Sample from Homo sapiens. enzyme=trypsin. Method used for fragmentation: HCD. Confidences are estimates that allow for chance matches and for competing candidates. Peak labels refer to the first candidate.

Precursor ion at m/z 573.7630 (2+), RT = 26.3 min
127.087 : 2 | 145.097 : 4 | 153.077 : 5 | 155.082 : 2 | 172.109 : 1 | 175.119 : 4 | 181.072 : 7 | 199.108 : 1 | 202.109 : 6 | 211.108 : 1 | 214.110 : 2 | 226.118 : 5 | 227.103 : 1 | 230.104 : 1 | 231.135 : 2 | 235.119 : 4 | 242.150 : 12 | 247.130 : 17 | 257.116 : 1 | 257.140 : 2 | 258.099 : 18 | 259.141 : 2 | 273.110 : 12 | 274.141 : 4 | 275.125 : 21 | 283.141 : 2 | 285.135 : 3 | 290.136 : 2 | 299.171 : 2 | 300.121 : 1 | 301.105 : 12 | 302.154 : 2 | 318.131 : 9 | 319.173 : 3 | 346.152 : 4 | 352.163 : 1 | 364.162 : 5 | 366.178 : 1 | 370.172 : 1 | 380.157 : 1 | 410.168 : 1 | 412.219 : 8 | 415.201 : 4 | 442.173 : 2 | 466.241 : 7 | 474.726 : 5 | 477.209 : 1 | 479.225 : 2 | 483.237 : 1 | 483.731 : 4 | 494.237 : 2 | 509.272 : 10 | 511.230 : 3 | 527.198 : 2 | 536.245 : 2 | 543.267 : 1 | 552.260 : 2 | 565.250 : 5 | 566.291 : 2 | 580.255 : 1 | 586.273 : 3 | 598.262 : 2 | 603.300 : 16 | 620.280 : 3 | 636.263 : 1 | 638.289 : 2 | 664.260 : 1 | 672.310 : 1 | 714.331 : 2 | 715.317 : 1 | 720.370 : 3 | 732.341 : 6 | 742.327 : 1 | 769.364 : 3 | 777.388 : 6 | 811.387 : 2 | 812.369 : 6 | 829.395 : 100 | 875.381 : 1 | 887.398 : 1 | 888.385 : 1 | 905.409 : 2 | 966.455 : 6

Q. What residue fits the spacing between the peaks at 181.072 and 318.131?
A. They sit 137.059 apart, and that matches histidine (H) (residue mass 137.059).

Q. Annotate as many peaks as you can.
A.
175.119: y1
319.173: y3
466.241: y4
603.300: y5
302.154: y5^2+
732.341: y6
829.395: y7
415.201: y7^2+
966.455: y8
483.731: y8^2+
181.072: b1
318.131: b2
586.273: y5-NH3
714.331: y6-H2O
715.317: y6-NH3
811.387: y7-H2O
812.369: y7-NH3
474.726: y8-H2O^2+
300.121: b2-H2O
153.077: a1
290.136: a2
565.250: precursor-NH3^2+
199.108: int PE-CO
227.103: int PE
235.119: int HP
257.140: int HF-CO
285.135: int HF
346.152: int HPE-H2O
364.162: int HPE
511.230: int PEHF
598.262: int PEHFS

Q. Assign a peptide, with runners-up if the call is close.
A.
1. [Carbamyl]-HHPEHFSGR - 0.99

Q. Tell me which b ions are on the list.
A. b1 and b2.

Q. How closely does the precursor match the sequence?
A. Error in ppm: 0.0 (calculated m/z 573.7630).

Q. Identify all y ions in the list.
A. y1, y3, y4, y5, y6, y7 and y8.

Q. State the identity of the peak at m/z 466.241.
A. What appears at m/z 466.241 is y4, namely the last 4 residues (FSGR), charge 1+.